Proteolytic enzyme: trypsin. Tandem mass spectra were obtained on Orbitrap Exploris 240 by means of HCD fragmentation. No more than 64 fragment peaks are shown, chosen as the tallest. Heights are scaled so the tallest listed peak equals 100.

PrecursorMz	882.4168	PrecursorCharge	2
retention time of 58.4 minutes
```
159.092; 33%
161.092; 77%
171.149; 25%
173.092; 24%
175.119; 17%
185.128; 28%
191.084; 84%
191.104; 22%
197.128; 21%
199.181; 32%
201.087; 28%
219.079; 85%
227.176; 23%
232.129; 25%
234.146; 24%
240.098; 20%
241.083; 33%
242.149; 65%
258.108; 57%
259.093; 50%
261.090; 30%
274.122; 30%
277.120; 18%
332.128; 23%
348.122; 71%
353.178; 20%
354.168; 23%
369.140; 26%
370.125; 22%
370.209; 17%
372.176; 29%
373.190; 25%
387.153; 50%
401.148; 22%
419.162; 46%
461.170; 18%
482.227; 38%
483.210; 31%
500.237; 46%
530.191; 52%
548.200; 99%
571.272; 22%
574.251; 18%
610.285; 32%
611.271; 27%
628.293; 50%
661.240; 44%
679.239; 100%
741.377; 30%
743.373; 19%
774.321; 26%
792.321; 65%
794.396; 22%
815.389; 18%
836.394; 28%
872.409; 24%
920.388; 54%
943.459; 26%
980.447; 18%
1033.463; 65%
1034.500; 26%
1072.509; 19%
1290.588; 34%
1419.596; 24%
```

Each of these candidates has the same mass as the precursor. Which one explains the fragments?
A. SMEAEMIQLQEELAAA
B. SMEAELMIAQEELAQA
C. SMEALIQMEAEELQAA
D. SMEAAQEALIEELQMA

Choice A, SMEAEMIQLQEELAAA. b and y ions with a match: 12 for A, 5 for B, 5 for C and 3 for D.

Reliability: very high, 99%
Labelled peaks: 161.092 is y2 | 173.092 is EA-CO internal | 185.128 is LA internal | 191.084 is a2 | 201.087 is EA internal | 219.079 is b2 | 232.129 is y3 | 240.098 is QE-H2O internal | 241.083 is EE-H2O internal | 242.149 is IQ internal | 258.108 is QE internal | 259.093 is EE internal | 261.090 is ME internal | 332.128 is MEA internal | 348.122 is b3 | 354.168 is EEL-H2O internal | 369.140 is QEE-H2O internal | 370.209 is QLQ internal | 372.176 is EEL internal | 373.190 is MIQ internal | 387.153 is QEE internal | 401.148 is b4-H2O | 419.162 is b4 | 461.170 is MEAE internal | 500.237 is LQEE internal | 530.191 is b5-H2O | 548.200 is b5 | 661.240 is b6-H2O | 679.239 is b6 | 774.321 is b7-H2O | 792.321 is b7 | 920.388 is b8 | 1033.463 is b9 | 1290.588 is b11 | 1419.596 is b12